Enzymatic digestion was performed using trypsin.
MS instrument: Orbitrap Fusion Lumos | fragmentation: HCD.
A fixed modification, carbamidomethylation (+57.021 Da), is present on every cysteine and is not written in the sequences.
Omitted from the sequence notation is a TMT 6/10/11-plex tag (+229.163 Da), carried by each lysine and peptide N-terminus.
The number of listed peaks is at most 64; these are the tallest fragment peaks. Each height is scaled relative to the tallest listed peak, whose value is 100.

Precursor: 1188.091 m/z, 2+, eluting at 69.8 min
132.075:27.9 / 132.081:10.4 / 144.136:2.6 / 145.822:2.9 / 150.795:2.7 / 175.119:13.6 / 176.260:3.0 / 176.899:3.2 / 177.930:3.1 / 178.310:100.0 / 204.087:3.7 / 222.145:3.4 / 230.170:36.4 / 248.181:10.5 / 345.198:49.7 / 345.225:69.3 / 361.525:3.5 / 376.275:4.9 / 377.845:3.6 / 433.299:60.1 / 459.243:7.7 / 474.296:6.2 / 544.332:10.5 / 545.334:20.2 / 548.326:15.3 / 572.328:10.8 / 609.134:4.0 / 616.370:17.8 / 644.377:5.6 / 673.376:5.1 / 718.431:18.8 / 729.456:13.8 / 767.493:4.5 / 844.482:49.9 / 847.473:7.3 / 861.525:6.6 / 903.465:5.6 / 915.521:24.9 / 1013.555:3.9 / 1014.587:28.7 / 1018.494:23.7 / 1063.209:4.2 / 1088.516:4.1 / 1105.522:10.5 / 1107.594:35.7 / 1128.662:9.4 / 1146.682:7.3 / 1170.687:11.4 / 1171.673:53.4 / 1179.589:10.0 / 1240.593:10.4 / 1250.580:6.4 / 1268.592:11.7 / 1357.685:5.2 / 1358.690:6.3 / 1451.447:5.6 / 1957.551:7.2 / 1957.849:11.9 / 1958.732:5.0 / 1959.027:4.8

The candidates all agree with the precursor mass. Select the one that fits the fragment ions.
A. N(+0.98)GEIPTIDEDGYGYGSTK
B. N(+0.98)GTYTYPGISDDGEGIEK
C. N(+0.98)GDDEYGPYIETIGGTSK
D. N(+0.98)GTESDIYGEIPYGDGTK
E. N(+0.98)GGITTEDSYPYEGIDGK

The peptide is N(+0.98)GGITTEDSYPYEGIDGK (E). The b and y ions that match come to 2 for A, 2 for B, 2 for C, 2 for D and 15 for E.

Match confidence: high
Annotation:
whole tag 230.170
b1+ 345.198
y1+ 376.275
y2+ 433.299
b3+ 459.243
a4+ 544.332
y3+ 548.326
b4+ 572.328
y4-NH3+ 644.377
b5+ 673.376
y5+ 718.431
y6+ 847.473
b7+ 903.465
b8+ 1018.494
b9+ 1105.522
y8+ 1107.594
precursor-NH3++ 1179.589
a10+ 1240.593
b10-H2O+ 1250.580
b10+ 1268.592
y10+ 1357.685
y10+ iso1 1358.690